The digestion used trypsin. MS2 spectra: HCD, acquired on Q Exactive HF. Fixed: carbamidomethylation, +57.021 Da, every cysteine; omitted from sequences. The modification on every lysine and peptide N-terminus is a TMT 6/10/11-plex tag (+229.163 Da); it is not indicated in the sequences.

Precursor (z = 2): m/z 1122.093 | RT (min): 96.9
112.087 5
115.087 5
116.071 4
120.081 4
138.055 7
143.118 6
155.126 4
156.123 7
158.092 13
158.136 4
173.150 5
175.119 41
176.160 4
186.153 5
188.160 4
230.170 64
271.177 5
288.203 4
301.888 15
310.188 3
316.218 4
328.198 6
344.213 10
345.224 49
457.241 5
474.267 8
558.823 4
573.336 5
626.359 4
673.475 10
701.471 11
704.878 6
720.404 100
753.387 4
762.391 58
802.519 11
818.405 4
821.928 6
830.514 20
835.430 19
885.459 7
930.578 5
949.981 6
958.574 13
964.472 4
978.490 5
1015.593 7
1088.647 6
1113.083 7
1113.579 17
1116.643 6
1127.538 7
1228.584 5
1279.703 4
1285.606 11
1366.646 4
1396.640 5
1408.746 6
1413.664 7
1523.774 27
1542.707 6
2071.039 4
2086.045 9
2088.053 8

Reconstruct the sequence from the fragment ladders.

The precursor has m/z 1122.093 and charge 2+, which gives a neutral mass of 2242.171 Da.

From a start of water plus a proton (19.018), the y ions read from the C-terminal end:
y1 175.119: +156.101 = R
y2 288.203: +113.084 = L/I
y3 345.224: +57.021 = G
y4 474.267: +129.043 = E
y5 573.336: +99.069 = V
y6 720.404: +147.068 = F
y7 835.430: +115.026 = D
y8 964.472: +129.042 = E
y9 1127.538: +163.066 = Y
y10 1228.584: +101.046 = T
y11 1285.606: +57.022 = G
y12 1413.664: +128.058 = Q
y13 1542.707: +129.043 = E
Last y -> MH+ (whole peptide): 700.47 = perhaps K(+229.16) + N, after taking off the terminal +229.16 (order unknown)

b-ion ladder, read starting at the N-terminus, from a single proton (1.007):
b1 344.213: +343.206 = N with the terminal +229.16
b2 701.471: +357.258 = K(+229.16)
b3 830.514: +129.043 = E
b4 958.574: +128.060 = Q
b5 1015.593: +57.019 = G
b6 1116.643: +101.050 = T
b7 1279.703: +163.060 = Y
b8 1408.746: +129.043 = E
b9 1523.774: +115.028 = D

Peptide matched to the spectrum: NKEQGTYEDFVEGLR, computed mass 2242.164 Da. The masses do not tell L from I, so that choice is not read from the ladders.

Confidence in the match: 99%
Peak assignments:
112.087	Imm-R-NH3
120.081	Imm-F
158.092	y1-NH3+
175.119	y1+
230.170	intact tag
271.177	y2-NH3+
288.203	y2+
316.218	a1+
328.198	y3-NH3+
344.213	b1+
345.224	y3+
457.241	y4-NH3+
474.267	y4+
573.336	y5+
673.475	a2+
701.471	b2+
704.878	b8++
720.404	y6+
753.387	b9-H2O++
762.391	b9++
802.519	a3+
818.405	y7-NH3+
830.514	b3+
835.430	y7+
885.459	b11++
930.578	a4+
949.981	b12++
958.574	b4+
964.472	y8+
978.490	b13++
1015.593	b5+
1088.647	a6+
1113.083	precursor-H2O++
1113.579	precursor-NH3++
1116.643	b6+
1127.538	y9+
1228.584	y10+
1279.703	b7+
1285.606	y11+
1396.640	y12-NH3+
1408.746	b8+
1413.664	y12+
1523.774	b9+
1542.707	y13+